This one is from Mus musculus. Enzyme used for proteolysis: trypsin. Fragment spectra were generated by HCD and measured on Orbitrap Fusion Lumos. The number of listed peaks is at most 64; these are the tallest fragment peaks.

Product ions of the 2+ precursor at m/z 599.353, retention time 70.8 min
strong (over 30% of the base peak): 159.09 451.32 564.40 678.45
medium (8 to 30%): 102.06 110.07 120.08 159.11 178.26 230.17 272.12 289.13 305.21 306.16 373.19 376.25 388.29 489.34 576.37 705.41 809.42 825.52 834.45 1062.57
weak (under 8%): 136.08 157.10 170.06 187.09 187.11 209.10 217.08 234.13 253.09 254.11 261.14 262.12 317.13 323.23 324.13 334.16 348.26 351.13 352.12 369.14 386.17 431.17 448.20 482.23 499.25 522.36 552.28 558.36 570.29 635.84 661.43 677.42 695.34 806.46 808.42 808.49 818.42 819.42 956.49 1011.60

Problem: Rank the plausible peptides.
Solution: SVWFNLK[+304.2071] [98%]

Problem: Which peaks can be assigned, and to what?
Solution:
m/z 120.08: Imm-F
m/z 159.09: Imm-W
m/z 159.11: a2
m/z 187.11: b2
m/z 262.12: internal FN
m/z 305.21: cleaved tag
m/z 306.16: internal WF-28
m/z 334.16: internal WF
m/z 373.19: b3
m/z 448.20: internal WFN
m/z 451.32: y1
m/z 564.40: y2
m/z 661.43: y3-17
m/z 678.45: y3
m/z 808.49: y4-17
m/z 825.52: y4
m/z 1011.60: y5

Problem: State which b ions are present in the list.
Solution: b2 and b3.

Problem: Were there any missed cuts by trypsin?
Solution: Count: 0.

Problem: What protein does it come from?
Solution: Small ribosomal subunit protein uS5m (Mrps5, Q99N87), residues 422 to 428.

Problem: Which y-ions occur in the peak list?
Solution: y1, y2, y3, y4 and y5.